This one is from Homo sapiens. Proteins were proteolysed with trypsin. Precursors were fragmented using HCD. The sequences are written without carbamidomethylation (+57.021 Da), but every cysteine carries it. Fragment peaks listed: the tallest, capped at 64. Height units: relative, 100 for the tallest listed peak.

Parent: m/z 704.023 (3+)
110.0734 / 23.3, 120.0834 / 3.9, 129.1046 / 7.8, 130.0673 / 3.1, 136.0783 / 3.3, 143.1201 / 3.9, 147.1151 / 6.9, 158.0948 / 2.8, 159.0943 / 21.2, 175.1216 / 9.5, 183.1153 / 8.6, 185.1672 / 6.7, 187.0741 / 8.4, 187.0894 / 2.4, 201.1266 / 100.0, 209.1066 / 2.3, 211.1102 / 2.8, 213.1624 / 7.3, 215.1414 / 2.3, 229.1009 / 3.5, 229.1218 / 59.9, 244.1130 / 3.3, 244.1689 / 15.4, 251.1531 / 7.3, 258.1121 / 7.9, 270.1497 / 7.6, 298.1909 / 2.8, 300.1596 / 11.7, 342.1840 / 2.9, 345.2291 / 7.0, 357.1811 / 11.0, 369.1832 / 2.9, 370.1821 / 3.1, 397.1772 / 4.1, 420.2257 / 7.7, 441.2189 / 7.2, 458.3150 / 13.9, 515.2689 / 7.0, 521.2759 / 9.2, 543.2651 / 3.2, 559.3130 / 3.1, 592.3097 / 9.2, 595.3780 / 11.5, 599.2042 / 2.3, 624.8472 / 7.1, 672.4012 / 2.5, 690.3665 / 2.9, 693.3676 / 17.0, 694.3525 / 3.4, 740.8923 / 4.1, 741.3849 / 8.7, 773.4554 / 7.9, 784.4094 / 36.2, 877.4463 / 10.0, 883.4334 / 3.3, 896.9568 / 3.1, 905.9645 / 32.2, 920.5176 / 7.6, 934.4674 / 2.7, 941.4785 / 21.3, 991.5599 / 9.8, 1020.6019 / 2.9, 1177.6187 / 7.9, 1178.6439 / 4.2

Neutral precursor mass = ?
From (m/z − 1.00728) × 3 we get 2109.047 Da.

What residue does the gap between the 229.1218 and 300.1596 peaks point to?
Between the peaks lies a gap of 71.0378, matching alanine (A), for which the residue mass is 71.0371.

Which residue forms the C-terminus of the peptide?
Arginine, written R.

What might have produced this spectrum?
DLAGWSTMARSQLTATSASR
Confidence: near certain, 99%
Competing matches: -

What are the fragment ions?
175.1216 = y1, 420.2257 = y4, 521.2759 = y5, 592.3097 = y6, 693.3676 = y7, 624.8472 = y12^2, 690.3665 = y13^2, 740.8923 = y14^2, 784.4094 = y15^2, 877.4463 = y16^2, 905.9645 = y17^2, 941.4785 = y18^2, 229.1218 = b2, 300.1596 = b3, 357.1811 = b4, 543.2651 = b5, 158.0948 = y1-NH3, 896.9568 = y17-H2O^2, 211.1102 = b2-H2O, 201.1266 = a2, 515.2689 = a5, 215.1414 = internal LT, 244.1130 = internal GW, 159.0943 = imm W

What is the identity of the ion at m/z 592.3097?
Ion: y6. m/z: 592.3097. Corresponds to the last 6 residues (ATSASR), charge 1+.

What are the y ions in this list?
y1, y4, y5, y6, y7, y12, y13, y14, y15, y16, y17 and y18.

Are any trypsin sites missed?
1 left uncut: after R10.

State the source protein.
Ankyrin repeat and death domain-containing protein 1A (ANKDD1A, Q495B1), residues 492 to 511.